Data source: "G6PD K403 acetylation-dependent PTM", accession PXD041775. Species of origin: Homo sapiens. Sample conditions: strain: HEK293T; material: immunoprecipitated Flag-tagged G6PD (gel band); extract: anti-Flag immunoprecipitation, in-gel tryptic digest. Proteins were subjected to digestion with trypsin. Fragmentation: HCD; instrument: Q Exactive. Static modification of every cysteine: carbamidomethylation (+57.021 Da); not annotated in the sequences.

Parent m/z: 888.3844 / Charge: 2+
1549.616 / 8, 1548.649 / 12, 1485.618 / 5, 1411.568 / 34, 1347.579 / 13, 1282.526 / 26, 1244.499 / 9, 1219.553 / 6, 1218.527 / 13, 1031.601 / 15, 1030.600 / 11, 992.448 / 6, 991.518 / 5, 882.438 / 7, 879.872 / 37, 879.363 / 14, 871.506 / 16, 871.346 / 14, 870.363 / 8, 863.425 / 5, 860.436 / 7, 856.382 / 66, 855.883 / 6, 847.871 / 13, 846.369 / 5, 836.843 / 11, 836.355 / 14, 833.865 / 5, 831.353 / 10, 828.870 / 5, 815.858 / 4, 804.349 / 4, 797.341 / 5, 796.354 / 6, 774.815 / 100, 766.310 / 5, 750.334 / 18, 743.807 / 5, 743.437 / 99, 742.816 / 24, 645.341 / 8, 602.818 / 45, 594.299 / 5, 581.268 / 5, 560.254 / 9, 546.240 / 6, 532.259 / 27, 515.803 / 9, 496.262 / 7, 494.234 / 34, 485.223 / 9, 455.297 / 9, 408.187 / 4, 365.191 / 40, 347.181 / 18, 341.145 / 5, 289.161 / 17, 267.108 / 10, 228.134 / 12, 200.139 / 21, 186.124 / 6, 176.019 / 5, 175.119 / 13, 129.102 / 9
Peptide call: NIHES[Formyl]CM[Oxidation]SQIGWNR
P(correct): 60%
Alternatives: NIHESCM[Oxidation]S[Formyl]QIGWNR 30%
Same sequence; the site is what is uncertain.
From protein: Glucose-6-phosphate 1-dehydrogenase (G6PD, P11413) | Organism: Homo sapiens
Annotation (first sequence):
1549.616 / 8 unknown, 1548.649 / 12 unknown, 1485.618 / 5 unknown, 1411.568 / 34 y(11)+, 1347.579 / 13 y(11)-CH4SO+, 1282.526 / 26 y(10)+, 1244.499 / 9 b(10)+, 1219.553 / 6 unknown, 1218.527 / 13 y(10)-CH4SO+, 1031.601 / 15 unknown, 1030.600 / 11 unknown, 992.448 / 6 unknown, 991.518 / 5 unknown, 882.438 / 7 unknown, 879.872 / 37 prec-NH3++, 879.363 / 14 prec-H2O++, 871.506 / 16 unknown, 871.346 / 14 unknown, 870.363 / 8 unknown, 863.425 / 5 unknown, 860.436 / 7 y(7)+, 856.382 / 66 prec-CH4SO++, 855.883 / 6 unknown, 847.871 / 13 unknown, 846.369 / 5 unknown, 836.843 / 11 unknown, 836.355 / 14 unknown, 833.865 / 5 unknown, 831.353 / 10 y(13)++, 828.870 / 5 unknown, 815.858 / 4 unknown, 804.349 / 4 unknown, 797.341 / 5 unknown, 796.354 / 6 unknown, 774.815 / 100 y(12)++, 766.310 / 5 y(12)-NH3++, 750.334 / 18 unknown, 743.807 / 5 unknown, 743.437 / 99 unknown, 742.816 / 24 y(12)-CH4SO++, 645.341 / 8 y(5)+, 602.818 / 45 unknown, 594.299 / 5 unknown, 581.268 / 5 unknown, 560.254 / 9 unknown, 546.240 / 6 unknown, 532.259 / 27 y(4)+, 515.803 / 9 unknown, 496.262 / 7 unknown, 494.234 / 34 b(4)+, 485.223 / 9 unknown, 455.297 / 9 unknown, 408.187 / 4 unknown, 365.191 / 40 b(3)+, 347.181 / 18 b(3)-H2O+, 341.145 / 5 unknown, 289.161 / 17 y(2)+, 267.108 / 10 int(HE), 228.134 / 12 b(2)+, 200.139 / 21 a(2)+, 186.124 / 6 unknown, 176.019 / 5 unknown, 175.119 / 13 y(1)+, 129.102 / 9 unknown